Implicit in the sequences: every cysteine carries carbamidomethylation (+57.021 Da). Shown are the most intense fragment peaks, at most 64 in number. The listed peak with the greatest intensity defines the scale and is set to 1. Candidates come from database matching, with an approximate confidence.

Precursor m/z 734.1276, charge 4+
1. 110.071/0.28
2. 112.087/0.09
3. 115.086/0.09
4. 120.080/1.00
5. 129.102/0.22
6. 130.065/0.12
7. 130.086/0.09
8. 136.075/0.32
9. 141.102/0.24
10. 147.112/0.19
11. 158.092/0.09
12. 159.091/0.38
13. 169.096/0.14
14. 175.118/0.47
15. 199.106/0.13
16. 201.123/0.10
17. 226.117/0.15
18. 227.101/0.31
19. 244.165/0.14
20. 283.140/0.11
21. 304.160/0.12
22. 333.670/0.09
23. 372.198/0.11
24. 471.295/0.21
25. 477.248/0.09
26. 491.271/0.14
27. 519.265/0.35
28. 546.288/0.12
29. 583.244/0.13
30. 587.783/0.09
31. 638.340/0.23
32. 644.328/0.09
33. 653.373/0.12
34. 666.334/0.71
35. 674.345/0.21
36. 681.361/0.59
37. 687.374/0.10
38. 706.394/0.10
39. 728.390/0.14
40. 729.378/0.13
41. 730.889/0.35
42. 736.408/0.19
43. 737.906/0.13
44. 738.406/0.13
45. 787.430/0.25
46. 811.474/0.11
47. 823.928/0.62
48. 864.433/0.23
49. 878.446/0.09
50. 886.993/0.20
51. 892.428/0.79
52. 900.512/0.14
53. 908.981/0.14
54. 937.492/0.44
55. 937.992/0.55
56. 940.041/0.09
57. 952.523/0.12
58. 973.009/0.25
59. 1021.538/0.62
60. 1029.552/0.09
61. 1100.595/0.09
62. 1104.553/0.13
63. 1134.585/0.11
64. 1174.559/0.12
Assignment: RSQFFPEPAGGLWSIRPQNGWSFIR
ID confidence: near certain
Other possibilities: n/a
Modified residues: none | Formula: C137H197N39O34 | Theoretical neutral mass: 2932.4885 Da | Error: -2.5 ppm | Explained intensity: 69% | Order not fixed by the main ion series: R1-Q3, P6-E7, I15-R16, P17-I24
Annotation: 175.118 is y1, 1104.553 is y9, 687.374 is y11^2, 730.889 is y12^2, 823.928 is y13^2, 908.981 is y15^2, 937.492 is y16^2, 973.009 is y17^2, 1021.538 is y18^2, 681.361 is y18^3, 1134.585 is y20^2, 372.198 is b3, 519.265 is b4, 666.334 is b5, 333.670 is b5^2, 892.428 is b7, 1174.559 is b11, 587.783 is b11^2, 644.328 is b12^2, 158.092 is y1-NH3, 491.271 is a4, 638.340 is a5, 864.433 is a7, 141.102 is PA-CO internal, 169.096 is PA internal, 199.106 is PE-CO internal, 201.123 is SI internal, 226.117 is PQ internal, 227.101 is PE internal, 283.140 is PAGG internal, 112.087 is R-NH3 immonium, 120.080 is F immonium, 159.091 is W immonium, 937.992 is y16^2 13C

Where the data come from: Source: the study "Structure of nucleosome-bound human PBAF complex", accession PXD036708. Sample species: Homo sapiens. Structural study of the recombinant 13-subunit human PBAF chromatin remodeling complex bound to an in vitro acetylated nucleosome in the ADP-BeF3 state. Cross-linking mass spectrometry of the PBAF-nucleosome complex supported cryo-EM model building; the three runs are repeat injections of one cross-linked sample. Digestion of the proteins employed trypsin. Fragmentation was carried out by HCD, with Q Exactive as the instrument.